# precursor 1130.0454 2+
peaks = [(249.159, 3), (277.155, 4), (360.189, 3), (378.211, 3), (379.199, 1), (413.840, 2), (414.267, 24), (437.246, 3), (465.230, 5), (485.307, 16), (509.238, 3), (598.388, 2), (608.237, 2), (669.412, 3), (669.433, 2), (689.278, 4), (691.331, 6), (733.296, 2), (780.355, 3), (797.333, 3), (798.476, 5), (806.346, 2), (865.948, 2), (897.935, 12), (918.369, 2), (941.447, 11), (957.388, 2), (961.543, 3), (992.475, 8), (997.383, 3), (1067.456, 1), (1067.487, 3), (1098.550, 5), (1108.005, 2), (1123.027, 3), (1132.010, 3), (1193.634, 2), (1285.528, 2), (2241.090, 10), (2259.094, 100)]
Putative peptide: LYTSPEDM(ox)LMTYEALAPLGK (very likely, 85%) or LYTSPEDMLM(ox)TYEALAPLGK (long shot, 10%)
Modifications: oxidation on M8
Formula: C101H159N21O33S2
Error: -3.9 ppm
Matched intensity: 75%
Source protein: Fructose-bisphosphate aldolase (Amuc_0721, B2UQ23)
Protein positions: 182-201
Order taken from the database: L1-Y2, P5-E6, M8-L9, M10-T11, P17-K20
Fragment ions for the leading candidate: 249.159 a2 | 277.155 b2 | 360.189 b3-18 | 414.267 y4 | 465.230 b4 | 485.307 y5 | 509.238 int LMTY | 598.388 y6 | 669.433 y7 | 691.331 b6 | 798.476 y8 | 806.346 b7 | 897.935 y16(2+) | 941.447 y17(2+) | 961.543 y9 | 1193.634 y11 | 2259.094 prec

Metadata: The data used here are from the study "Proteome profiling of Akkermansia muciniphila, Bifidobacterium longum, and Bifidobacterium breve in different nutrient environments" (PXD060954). The analysed material came from Akkermansia muciniphila ATCC BAA-835. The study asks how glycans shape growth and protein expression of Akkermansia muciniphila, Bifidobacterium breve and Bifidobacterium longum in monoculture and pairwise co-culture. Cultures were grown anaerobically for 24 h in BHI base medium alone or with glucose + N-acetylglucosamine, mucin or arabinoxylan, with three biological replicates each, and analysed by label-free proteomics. Sample conditions: strain: ATCC BAA-835; treatment: monoculture; medium: BHI base medium; material: cell pellet; time: 24 h. Peptides were produced with trypsin as the protease. Data acquired on timsTOF Pro.